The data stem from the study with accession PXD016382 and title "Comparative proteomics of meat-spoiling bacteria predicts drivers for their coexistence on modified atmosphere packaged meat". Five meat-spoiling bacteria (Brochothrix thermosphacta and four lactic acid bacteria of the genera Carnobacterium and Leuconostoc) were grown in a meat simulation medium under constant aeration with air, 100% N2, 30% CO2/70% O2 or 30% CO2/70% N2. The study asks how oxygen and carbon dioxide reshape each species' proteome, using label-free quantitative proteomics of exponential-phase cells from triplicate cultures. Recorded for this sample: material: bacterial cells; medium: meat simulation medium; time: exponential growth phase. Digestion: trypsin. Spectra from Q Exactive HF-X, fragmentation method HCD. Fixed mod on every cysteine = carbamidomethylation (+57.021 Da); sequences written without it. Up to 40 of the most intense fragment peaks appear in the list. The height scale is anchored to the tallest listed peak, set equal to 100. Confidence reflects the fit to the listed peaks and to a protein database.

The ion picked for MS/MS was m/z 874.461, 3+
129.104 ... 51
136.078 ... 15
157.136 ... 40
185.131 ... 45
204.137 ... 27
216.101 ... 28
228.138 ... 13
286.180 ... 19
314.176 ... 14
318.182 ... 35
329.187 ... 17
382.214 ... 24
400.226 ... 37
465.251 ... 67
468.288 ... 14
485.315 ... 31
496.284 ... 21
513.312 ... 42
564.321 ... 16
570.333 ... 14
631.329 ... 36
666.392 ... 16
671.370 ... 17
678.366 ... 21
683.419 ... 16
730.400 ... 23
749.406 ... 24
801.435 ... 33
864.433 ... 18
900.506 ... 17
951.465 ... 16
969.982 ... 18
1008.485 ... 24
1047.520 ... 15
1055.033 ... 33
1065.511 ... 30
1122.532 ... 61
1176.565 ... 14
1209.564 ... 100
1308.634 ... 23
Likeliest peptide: ALTNIGIKPNYQVSGGGSDANVFNGK
Certainty: high
PTMs: none
Theoretical neutral mass: 2620.3245 Da
From protein: M20/M25/M40 family metallo-hydrolase (RAK27_06580, A0AAW9K1W3)
Protein's organism: Carnobacterium maltaromaticum
What each peak is:
- y1-H2O, 129.104
- immonium Y, 136.078
- a2, 157.136
- b2, 185.131
- y2, 204.137
- int TN, 216.101
- int NI, 228.138
- b3, 286.180
- y3, 318.182
- int LTN, 329.187
- b4-H2O, 382.214
- b4, 400.226
- y4, 465.251
- a5, 485.315
- b5-NH3, 496.284
- b5, 513.312
- y5, 564.321
- b6, 570.333
- b7-NH3, 666.392
- y6, 678.366
- b7, 683.419
- y7, 749.406
- y8, 864.433
- y9, 951.465
- y19^2+, 969.982
- y10, 1008.485
- y21^2+, 1055.033
- y11, 1065.511
- y12, 1122.532
- y13, 1209.564
- y14, 1308.634